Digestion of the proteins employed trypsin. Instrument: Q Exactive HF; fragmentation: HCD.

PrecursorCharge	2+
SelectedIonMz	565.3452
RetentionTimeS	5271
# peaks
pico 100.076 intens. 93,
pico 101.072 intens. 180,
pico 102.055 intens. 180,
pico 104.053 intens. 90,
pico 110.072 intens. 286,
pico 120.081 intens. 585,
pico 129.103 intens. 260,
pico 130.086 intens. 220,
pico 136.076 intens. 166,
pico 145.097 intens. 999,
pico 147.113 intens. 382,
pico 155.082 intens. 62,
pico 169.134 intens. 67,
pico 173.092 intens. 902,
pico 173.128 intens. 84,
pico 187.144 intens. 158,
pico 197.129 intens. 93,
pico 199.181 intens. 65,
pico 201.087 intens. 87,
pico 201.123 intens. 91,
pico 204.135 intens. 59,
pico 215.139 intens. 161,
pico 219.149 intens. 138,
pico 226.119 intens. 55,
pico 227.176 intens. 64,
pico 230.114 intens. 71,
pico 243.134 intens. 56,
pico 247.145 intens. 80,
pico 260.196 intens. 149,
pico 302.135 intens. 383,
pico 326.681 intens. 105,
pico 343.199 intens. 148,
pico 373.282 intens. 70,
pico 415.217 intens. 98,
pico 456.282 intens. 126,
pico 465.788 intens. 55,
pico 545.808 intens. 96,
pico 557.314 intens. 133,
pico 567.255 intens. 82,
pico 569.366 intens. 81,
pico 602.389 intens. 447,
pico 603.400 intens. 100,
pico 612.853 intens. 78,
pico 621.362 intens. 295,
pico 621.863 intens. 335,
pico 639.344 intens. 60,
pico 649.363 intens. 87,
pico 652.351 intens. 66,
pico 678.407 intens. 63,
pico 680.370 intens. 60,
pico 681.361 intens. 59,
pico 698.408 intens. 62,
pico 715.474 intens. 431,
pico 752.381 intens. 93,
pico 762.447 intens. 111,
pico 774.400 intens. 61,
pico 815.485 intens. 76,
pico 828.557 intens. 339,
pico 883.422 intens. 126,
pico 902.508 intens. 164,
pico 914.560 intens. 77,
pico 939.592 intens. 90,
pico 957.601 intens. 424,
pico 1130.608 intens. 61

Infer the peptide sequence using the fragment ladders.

Precursor m/z 565.3452, charge 2+, neutral mass 1128.676 Da.

In the y series, reading runs from the C-terminus and begins at water plus a proton (19.018):
y1 147.113: +128.095 = K
y2 260.196: +113.083 = L/I
y3 373.282: +113.086 = L/I
y5 602.389: +229.107 = a mass that would fit Q + T
y6 715.474: +113.085 = L/I
y7 828.557: +113.083 = L/I
y8 957.601: +129.044 = E
Gap from the last y ion to MH+: 172.08 = a mass that would fit A + T

b series, N-terminal residue first, counted from a proton (1.007):
b2 173.092: +172.085 = a mass that would fit A + T
b3 302.135: +129.043 = E
b4 415.217: +113.082 = L/I

These steps get as far as <gap 172.085>ELL<gap 229.107>LLK, leaving the gaps open. Any L could be I.

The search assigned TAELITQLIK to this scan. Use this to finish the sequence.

TA weighs 172.085, for the gap of 172.085.
TQ weighs 229.106, for the gap of 229.107.
The whole peptide comes to 1128.675 Da, against 1128.676 measured.

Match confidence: 0.99
Peak labels: immonium Q at 101.072; immonium E at 102.055; y_1-H2O at 129.103; y_1-NH3 at 130.086; a_2 at 145.097; y_1 at 147.113; b_2-H2O at 155.082; b_2 at 173.092; int(IT-CO) at 187.144; int(IT-H2O) at 197.129; int(LI-CO) at 199.181; int(AE) at 201.087; int(IT) at 215.139; int(LI) at 227.176; int(TQ) at 230.114; int(EL) at 243.134; y_2 at 260.196; b_3 at 302.135; int(ITQ) at 343.199; y_3 at 373.282; b_4 at 415.217; int(LITQ) at 456.282; y_5 at 602.389; y_6 at 715.474; y_7 at 828.557; y_8-H2O at 939.592; y_8 at 957.601